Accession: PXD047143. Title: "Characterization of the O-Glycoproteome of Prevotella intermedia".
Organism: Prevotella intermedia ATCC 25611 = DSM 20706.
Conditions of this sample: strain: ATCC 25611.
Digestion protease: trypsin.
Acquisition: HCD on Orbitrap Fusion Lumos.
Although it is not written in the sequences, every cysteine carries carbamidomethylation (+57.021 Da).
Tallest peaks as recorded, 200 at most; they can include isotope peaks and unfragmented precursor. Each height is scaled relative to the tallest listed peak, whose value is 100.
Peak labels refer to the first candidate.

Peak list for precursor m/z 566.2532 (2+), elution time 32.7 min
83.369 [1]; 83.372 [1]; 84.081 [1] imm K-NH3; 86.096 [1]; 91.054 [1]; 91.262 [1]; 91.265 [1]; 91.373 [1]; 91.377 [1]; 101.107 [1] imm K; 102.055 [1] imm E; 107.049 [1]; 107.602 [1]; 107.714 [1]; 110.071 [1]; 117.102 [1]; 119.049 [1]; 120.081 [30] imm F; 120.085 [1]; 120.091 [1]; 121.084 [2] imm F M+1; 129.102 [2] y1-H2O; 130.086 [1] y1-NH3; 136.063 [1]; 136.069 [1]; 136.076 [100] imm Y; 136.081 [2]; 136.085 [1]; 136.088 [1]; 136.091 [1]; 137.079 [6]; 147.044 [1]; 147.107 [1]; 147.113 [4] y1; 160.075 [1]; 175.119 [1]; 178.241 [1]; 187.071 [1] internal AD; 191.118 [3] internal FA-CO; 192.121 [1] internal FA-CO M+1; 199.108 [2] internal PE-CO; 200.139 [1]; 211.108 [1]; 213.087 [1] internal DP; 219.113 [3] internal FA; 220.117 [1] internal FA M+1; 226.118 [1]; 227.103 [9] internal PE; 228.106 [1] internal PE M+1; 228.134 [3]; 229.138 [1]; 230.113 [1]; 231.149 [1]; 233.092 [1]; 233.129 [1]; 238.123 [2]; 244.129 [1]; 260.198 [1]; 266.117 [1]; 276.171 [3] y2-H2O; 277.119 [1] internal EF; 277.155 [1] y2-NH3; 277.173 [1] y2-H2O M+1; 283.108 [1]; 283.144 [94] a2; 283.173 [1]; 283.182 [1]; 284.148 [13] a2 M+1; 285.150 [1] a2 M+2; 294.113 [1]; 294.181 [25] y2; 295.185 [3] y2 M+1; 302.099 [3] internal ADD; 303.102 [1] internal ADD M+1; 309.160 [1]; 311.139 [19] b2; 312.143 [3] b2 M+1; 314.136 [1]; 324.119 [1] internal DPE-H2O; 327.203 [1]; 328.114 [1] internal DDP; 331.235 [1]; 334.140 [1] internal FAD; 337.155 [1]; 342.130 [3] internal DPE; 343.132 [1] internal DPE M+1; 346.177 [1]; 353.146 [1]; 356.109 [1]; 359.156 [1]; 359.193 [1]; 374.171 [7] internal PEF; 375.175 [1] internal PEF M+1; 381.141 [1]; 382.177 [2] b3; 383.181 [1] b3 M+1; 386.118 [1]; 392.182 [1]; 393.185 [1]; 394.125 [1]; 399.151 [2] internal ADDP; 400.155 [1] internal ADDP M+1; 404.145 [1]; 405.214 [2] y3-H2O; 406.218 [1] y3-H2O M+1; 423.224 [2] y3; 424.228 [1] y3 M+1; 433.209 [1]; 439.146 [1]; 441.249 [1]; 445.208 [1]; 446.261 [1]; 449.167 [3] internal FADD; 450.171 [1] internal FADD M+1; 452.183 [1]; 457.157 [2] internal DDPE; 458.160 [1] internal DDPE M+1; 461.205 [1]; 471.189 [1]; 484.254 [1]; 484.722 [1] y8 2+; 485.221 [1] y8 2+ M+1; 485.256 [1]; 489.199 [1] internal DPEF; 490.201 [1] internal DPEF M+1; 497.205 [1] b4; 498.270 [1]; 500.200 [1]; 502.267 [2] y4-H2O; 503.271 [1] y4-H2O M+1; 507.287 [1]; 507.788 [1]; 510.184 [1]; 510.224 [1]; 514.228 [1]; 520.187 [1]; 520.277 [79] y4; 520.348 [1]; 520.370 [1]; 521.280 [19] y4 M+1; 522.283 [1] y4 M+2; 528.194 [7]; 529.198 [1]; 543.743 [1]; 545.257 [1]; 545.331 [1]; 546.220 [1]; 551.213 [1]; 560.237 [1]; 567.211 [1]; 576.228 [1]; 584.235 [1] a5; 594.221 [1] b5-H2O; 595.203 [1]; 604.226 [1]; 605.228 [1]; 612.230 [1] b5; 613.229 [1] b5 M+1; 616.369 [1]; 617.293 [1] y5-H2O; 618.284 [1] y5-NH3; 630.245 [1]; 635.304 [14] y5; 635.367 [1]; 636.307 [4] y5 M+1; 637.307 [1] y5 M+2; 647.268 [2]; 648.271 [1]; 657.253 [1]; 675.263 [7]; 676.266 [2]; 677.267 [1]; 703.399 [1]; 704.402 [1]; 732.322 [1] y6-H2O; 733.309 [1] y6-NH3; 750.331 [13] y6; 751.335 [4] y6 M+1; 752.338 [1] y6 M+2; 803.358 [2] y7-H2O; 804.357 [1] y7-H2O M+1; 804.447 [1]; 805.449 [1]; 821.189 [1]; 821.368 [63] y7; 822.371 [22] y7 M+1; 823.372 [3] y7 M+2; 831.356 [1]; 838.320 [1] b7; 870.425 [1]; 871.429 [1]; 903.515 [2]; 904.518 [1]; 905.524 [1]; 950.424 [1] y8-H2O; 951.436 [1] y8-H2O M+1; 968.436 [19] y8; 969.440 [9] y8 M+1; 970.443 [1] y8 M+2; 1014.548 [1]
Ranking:
* YFADDPEFK, near certain
Mods: none
Calculated mass: 1130.4920 Da
Error: -0.2 ppm
Explained intensity: 88%
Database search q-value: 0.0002